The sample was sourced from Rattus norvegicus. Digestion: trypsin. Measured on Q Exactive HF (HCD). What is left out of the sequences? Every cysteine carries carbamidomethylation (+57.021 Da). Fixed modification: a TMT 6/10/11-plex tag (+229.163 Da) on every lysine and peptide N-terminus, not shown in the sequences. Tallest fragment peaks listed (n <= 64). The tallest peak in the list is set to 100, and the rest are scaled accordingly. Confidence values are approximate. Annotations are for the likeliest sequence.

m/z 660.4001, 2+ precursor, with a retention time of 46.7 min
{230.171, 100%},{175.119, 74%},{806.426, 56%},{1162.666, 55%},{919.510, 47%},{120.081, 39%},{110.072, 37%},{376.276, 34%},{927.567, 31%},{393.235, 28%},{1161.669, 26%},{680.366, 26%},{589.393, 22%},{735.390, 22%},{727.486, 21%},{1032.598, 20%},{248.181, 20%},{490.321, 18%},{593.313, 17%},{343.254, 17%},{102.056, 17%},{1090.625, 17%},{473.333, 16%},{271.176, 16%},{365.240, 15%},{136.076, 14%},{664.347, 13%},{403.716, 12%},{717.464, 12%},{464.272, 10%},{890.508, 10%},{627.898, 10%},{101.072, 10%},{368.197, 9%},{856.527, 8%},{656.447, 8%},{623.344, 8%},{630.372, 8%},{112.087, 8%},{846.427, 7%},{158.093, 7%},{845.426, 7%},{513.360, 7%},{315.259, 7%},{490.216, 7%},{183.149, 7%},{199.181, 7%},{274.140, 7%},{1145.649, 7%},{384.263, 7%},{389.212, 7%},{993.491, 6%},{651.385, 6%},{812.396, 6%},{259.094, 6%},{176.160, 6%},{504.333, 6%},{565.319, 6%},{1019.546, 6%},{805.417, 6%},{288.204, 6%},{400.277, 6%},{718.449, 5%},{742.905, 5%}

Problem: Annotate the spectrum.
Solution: 175.12 y(1); 288.20 y(2); 656.45 y(6); 727.49 y(7); 856.53 y(8); 927.57 y(9); 393.24 b(1); 464.27 b(2); 593.31 b(3); 664.35 b(4); 735.39 b(5); 806.43 b(6); 919.51 b(7); 1032.60 b(8); 158.09 y(1)-NH3; 271.18 y(2)-NH3; 384.26 y(3)-NH3; 365.24 a(1); 565.32 a(3); 102.06 imm. E; 112.09 imm. R-NH3; 136.08 imm. Y; 230.17 intact tag

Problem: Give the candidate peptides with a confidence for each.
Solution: YAEAAALLIR 0.99

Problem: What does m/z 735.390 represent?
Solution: The peak at m/z 735.390 is the ion b(5), which here means the first 5 residues (YAEAA), charge 1+.

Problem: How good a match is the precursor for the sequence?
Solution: Computed m/z 660.3979, giving +3.4 ppm error.